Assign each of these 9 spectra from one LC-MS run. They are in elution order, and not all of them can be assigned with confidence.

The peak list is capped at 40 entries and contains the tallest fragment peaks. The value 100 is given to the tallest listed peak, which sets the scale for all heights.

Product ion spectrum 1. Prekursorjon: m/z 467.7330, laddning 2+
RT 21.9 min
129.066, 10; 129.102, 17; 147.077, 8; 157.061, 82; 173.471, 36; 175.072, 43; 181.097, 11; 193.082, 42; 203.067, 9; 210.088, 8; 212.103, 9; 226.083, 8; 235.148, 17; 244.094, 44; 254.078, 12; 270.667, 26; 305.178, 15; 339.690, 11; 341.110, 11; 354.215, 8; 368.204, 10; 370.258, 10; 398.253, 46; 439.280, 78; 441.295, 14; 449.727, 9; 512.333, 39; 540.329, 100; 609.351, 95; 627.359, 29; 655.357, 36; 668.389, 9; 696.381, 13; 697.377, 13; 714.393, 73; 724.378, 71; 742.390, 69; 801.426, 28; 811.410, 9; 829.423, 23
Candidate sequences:
#1 RAAVAASS(+27.99)SS 70%
#2 RAAVAASSS(+27.99)S 10%
#3 RAAVAAS(+27.99)SSS 5%
Organism: Homo sapiens
Marked peaks under the best match:
175.072 y2-H2O+
193.082 y2+
203.067 int. SS(+27.99)
235.148 b5++
270.667 b6++
305.178 b7-H2O++
370.258 a4+
398.253 b4+
512.333 a6+
540.329 b6+
609.351 b7-H2O+
627.359 b7+
714.393 a8+
724.378 b8-H2O+
742.390 b8+
801.426 a9+
811.410 b9-H2O+
829.423 b9+

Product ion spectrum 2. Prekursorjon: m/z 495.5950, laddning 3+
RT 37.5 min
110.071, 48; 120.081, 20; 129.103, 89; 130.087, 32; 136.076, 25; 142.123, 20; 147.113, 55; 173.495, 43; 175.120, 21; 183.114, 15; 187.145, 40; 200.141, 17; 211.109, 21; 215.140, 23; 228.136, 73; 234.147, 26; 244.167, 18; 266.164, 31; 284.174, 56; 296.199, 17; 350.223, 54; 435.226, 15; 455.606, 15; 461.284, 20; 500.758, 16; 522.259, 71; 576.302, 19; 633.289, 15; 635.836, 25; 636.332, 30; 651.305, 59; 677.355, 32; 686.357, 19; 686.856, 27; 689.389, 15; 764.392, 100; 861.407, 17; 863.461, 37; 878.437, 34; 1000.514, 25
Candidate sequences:
#1 ITAAQHSVTGS(+27.99)AVSK 80%
Marked peaks:
110.071 imm(H)
129.103 y1-H2O+
130.087 y1-NH3+
147.113 y1+
187.145 a2+
215.140 b2+
234.147 y2+
500.758 y10++
576.302 y6+
635.836 y13++
636.332 y13++ M+1
677.355 y7+
686.357 y14++
686.856 y14++ M+1
863.461 y9+
1000.514 y10+

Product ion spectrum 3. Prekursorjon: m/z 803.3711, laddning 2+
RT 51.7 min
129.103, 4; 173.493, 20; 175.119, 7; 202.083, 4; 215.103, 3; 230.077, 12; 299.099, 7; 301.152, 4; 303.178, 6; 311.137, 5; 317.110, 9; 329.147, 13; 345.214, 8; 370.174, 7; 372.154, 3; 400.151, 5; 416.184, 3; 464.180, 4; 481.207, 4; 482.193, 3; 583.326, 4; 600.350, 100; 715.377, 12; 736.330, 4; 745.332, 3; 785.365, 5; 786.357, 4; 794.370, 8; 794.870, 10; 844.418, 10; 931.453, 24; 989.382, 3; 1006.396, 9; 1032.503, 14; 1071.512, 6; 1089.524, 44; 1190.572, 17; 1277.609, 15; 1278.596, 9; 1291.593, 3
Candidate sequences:
#1 VN(+0.98)NSTGTSEDPSLQR 90%
#2 VNN(+0.98)STGTSEDPSLQR 5%
Modifications: deamidation on N2; Cleavages seen: 11 of 14; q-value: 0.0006; Organism: Homo sapiens
Marked peaks under the best match:
175.119 y1+
202.083 int. NS
215.103 b2+
230.077 int. N(+0.98)N
299.099 int. N(+0.98)NS-H2O
301.152 a3+
303.178 y2+
311.137 b3-H2O+
317.110 int. N(+0.98)NS
329.147 b3+
416.184 b4+
583.326 y5-NH3+
600.350 y5+
715.377 y6+
745.332 y14-NH3++
794.370 p-H2O++
794.870 p-NH3++
844.418 y7+
931.453 y8+
989.382 b10-NH3+
1006.396 b10+
1032.503 y9+
1071.512 y10-H2O+
1089.524 y10+
1190.572 y11+
1277.609 y12+

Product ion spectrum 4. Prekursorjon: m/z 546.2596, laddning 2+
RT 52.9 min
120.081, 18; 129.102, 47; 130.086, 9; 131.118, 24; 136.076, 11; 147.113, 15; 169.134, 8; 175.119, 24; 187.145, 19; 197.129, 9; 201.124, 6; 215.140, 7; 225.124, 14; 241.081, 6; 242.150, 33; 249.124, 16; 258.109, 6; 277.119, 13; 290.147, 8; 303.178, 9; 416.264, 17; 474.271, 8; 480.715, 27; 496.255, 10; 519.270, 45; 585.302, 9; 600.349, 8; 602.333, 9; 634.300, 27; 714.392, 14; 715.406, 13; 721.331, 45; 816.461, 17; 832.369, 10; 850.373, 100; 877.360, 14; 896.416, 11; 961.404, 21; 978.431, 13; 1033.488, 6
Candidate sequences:
#1 IQESN(+0.98)GTWR 99%
Modifications: deamidation on N5; Cleavages seen: 6 of 8; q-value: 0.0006; Organism: Homo sapiens
Marked peaks:
175.119 y1+
225.124 b2-NH3+
242.150 b2+
258.109 int. QE
480.715 y8-H2O++
519.270 y4+
634.300 y5+
721.331 y6+
832.369 y7-H2O+
850.373 y7+
961.404 y8-NH3+
978.431 y8+

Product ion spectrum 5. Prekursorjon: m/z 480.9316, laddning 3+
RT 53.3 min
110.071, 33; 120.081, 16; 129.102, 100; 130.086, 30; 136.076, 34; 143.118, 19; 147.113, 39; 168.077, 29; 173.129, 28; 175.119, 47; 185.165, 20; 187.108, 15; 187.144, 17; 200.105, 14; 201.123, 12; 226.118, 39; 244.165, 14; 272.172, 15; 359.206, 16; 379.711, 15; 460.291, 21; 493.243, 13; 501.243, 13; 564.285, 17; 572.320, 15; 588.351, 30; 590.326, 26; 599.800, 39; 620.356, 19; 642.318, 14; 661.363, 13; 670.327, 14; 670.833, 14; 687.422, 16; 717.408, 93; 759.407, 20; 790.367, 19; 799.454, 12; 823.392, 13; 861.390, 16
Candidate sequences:
#1 TK(+58.01)DHTLVQTIAR 35%
Marked peaks:
110.071 imm(H)
175.119 y1+
460.291 y4+
588.351 y5+
661.363 y11-H2O++
687.422 y6+

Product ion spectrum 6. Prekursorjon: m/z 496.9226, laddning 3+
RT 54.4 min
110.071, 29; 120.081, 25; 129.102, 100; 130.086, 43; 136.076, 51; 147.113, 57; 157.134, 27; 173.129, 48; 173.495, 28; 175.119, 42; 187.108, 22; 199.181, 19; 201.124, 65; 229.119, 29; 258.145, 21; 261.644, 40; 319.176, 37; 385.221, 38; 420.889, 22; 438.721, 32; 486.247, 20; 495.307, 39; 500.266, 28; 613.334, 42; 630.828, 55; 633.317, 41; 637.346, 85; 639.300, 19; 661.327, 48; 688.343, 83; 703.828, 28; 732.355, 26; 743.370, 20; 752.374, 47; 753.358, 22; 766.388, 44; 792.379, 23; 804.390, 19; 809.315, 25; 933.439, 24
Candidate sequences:
#1 LDLRDDKDT(+27.99)IEK 85%
Modifications: formylation on T9; Cleavages seen: 6 of 11; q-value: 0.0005
Marked peaks:
129.102 y1-H2O+
130.086 y1-NH3+
147.113 y1+
201.124 a2+
229.119 b2+
258.145 y2-H2O+
385.221 int. DLR
420.889 y10+++
438.721 y7++
486.247 b8++
613.334 b5+
630.828 y10++
633.317 y5+
688.343 y11++

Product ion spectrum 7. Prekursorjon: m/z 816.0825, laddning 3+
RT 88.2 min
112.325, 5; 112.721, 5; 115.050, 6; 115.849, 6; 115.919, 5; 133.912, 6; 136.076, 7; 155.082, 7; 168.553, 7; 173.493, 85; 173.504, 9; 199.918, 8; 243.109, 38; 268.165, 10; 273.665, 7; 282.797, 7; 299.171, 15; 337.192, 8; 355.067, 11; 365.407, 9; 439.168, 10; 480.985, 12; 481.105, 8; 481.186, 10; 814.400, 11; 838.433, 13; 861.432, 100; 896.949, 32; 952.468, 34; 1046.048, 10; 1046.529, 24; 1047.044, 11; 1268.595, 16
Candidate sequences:
#1 GGQIGLQAPGLSVS(+27.99)GPQGHLESGSGK 25%
#2 GGQIGLQAPGLSVSGPQGHLESGS(+27.99)GK 5%
#3 GGQIGLQAPGLSVSGPQGHLES(+27.99)GSGK 5%
Marked peaks under the best match:
115.050 b2+
155.082 int. PG
243.109 b3+
268.165 int. PGL
299.171 int. GQI
814.400 y8+
861.432 y18++
896.949 y19++
952.468 y20-NH3++
1268.595 y13+

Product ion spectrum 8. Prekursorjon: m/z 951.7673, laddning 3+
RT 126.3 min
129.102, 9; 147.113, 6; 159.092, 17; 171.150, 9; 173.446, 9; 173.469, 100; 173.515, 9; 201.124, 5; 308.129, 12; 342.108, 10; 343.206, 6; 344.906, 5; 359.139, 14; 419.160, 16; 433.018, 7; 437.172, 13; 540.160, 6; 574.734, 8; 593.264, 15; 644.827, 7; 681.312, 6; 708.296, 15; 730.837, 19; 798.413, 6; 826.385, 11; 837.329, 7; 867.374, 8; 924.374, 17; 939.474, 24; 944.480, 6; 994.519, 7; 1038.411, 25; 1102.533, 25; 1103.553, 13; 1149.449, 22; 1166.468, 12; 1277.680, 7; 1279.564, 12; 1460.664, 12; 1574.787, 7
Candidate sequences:
#1 VVNNDHFLYWGDIIQNSEDGVEC(+58.01)K picked at isotope +1 99%
Modifications: carboxymethylation on C23; Cleavages seen: 14 of 23; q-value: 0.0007; Organism: Homo sapiens
Marked peaks:
129.102 y1-H2O+
147.113 y1+
159.092 imm(W)
171.150 a2+
308.129 y2+
359.139 int. WGD
419.160 y3-H2O+
437.172 y3+
574.734 y10-H2O++
593.264 y5+
708.296 y6+
730.837 b12++
826.385 b7+
837.329 y7+
867.374 y15-NH3++
924.374 y8+
939.474 b8+
1038.411 y9+
1102.533 b9+
1149.449 y10-NH3+
1166.468 y10+
1279.564 y11+
1460.664 b12+

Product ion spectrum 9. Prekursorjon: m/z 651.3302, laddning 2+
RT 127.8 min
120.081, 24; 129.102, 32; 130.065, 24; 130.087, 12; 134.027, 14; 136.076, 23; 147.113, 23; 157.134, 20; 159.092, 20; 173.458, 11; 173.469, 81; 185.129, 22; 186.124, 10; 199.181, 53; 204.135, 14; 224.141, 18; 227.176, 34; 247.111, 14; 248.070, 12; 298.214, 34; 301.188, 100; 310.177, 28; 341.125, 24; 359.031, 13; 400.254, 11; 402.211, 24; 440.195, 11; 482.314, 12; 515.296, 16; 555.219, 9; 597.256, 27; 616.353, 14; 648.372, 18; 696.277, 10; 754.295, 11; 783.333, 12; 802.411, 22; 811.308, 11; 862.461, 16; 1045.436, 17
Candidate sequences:
#1 D(-18.01)WGVDVFTVPGK 85%
Modifications: dehydration on D1; Cleavages seen: 8 of 11; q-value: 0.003; Organism: Escherichia coli
Marked peaks:
120.081 imm(F)
129.102 y1-H2O+
130.087 y1-NH3+
147.113 y1+
159.092 imm(W)
186.124 y2-H2O+
204.135 y2+
301.188 y3+
341.125 b3+
400.254 y4+
440.195 b4+
555.219 b5+
648.372 y6+
783.333 b7-H2O+
862.461 y8+

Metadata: Sample species: Homo sapiens. Conditions of this sample: material: immortalized podocytes, streptavidin pulldown; treatment: BioID bait Rac1; genotype: nucleotide-free mutant. Protease for the digest: trypsin. MS instrument: Orbitrap Fusion.